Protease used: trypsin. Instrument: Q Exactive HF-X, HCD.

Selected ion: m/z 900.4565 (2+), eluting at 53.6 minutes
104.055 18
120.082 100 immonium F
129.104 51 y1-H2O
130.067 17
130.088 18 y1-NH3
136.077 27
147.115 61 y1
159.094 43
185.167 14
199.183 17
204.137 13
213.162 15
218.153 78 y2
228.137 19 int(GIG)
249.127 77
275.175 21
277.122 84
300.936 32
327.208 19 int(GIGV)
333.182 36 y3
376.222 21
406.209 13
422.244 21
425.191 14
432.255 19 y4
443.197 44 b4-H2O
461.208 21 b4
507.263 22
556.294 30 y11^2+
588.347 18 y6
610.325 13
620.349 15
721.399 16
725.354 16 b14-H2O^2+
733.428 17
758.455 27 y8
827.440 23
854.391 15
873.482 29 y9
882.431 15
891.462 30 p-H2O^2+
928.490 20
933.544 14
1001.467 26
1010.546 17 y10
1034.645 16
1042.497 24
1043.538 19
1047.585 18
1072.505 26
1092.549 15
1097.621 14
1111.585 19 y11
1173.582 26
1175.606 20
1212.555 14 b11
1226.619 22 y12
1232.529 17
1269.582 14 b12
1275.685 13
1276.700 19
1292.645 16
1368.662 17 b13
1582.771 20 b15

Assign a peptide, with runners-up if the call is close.
[-17.0265]-QFTTLDTHDGIGVVDAK
Probability correct: 0.99
Likely interfering peptide: MMDFTNQTVLITGSSR, charge 2, m/z 900.95; its peaks: 406.209 y4, 620.349 y6, 733.428 y7, 933.544 y9, 1276.700 y12